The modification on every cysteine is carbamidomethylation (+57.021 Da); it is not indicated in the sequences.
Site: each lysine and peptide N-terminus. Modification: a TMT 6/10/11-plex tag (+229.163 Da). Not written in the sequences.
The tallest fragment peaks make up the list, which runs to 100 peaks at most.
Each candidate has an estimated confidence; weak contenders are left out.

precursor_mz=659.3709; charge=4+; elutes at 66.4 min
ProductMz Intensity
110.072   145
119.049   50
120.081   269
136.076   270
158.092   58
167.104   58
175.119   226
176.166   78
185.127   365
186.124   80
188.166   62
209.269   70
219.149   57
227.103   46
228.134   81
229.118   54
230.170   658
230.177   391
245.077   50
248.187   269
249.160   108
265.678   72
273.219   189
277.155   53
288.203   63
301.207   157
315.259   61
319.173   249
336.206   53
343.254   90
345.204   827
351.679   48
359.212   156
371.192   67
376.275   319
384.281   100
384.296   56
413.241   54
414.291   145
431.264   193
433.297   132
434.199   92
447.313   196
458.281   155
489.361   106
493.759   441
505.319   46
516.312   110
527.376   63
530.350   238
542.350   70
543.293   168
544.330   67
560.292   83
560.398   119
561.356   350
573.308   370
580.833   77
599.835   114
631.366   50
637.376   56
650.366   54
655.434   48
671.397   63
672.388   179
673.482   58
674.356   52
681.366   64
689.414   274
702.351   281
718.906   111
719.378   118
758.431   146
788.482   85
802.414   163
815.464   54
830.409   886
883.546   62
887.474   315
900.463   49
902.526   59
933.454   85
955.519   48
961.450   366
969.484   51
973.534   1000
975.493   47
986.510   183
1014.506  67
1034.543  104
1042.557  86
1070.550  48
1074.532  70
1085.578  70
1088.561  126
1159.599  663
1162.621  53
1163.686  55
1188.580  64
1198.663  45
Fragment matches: 175.12 [y1]; 516.31 [y8^2]; 580.83 [y9^2]; 637.38 [y10^2]; 718.91 [y11^2]; 359.21 [b1]; 986.51 [b7]; 493.76 [b7^2]; 1085.58 [b8]; 543.29 [b8^2]; 1198.66 [b9]; 599.84 [b9^2]; 681.37 [b10^2]; 158.09 [y1-NH3]; 969.48 [b7-NH3]; 136.08 [imm. Y]; 230.17 [intact tag]
Top hit: ERVEAGDVIYIEANSGAVKR
Confidence: 0.85
Could also be: EVREAGDVIYIEANSGAVKR (confidence 0.05)
These differ by one swap of neighbours.
PTMs: only the fixed ones | Calculated mass: 2633.4543 Da | Mass error: +0.1 ppm | Explained intensity: 18% | Bonds covered: 8 of 19 | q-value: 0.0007 | From protein: RuvB-like 1 (RUVBL1, Q9Y265) | Observed mass: 2633.454 Da | Residues whose order the peaks leave open: R2-D7, A13-K19

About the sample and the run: Taxon: Homo sapiens. Digested with trypsin. MS/MS on Q Exactive HF, fragmentation by HCD.